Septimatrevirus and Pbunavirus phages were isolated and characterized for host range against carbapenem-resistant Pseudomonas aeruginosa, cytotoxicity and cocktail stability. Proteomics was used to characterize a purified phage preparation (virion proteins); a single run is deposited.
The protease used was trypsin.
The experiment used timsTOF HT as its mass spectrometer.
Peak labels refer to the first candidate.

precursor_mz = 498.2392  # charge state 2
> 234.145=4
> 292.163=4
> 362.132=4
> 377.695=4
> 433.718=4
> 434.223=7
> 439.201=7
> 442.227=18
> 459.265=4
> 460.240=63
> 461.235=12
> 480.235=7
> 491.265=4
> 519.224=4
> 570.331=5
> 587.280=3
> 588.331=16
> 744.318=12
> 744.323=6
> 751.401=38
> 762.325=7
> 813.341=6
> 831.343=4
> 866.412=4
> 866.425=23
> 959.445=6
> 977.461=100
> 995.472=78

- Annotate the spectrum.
  y(2) 234.145
y(4) 460.240
y(5) 588.331
y(6) 751.401
y(7) 866.425
y(7)^2+ 433.718
b(6) 762.325
y(4)-H2O 442.227
y(5)-H2O 570.331
b(6)-H2O 744.318
b(7)-H2O 831.343
p 995.472

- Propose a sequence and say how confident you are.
  EDYKPESK, probability 99%

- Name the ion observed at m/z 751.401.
  The peak at m/z 751.401 belongs to y(6), i.e. the last 6 residues (YKPESK), charge 1+.

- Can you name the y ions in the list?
  y2, y4, y5, y6 and y7.

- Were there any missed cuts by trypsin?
  No, none.